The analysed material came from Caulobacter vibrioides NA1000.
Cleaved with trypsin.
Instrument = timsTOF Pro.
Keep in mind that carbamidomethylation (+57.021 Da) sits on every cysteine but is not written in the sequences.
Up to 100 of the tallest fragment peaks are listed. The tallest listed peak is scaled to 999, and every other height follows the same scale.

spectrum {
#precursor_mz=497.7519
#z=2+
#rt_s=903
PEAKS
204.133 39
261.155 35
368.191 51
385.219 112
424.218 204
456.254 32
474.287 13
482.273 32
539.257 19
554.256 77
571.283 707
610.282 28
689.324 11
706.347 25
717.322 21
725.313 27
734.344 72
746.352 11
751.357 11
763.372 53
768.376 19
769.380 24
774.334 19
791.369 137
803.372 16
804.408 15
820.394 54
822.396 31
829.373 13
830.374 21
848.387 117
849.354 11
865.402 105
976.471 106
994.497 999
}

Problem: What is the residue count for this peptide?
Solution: A total of 9 residues.

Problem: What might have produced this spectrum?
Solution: {"RLDADYGGK": 0.99}

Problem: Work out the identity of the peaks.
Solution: {"y2": 204.133, "y3": 261.155, "y4": 424.218, "y6": 610.282, "y7": 725.313, "b3": 385.219, "b4": 456.254, "b5": 571.283, "b6": 734.344, "b7": 791.369, "b8": 848.387, "b3-NH3": 368.191, "b5-NH3": 554.256, "b6-NH3": 717.322, "b7-NH3": 774.334, "b8-H2O": 830.374, "a6": 706.347, "a7": 763.372, "a8": 820.394, "precursor": 994.497}

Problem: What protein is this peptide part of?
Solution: TonB-dependent receptor (CCNA_03249, A0A0H3CBW4), residues 203 to 211 (not unique: other genes encoding it, 1).

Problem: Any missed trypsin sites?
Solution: Missed cleavages: 1; C-terminal to R1.

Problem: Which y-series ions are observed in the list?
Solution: y2, y3, y4, y6 and y7.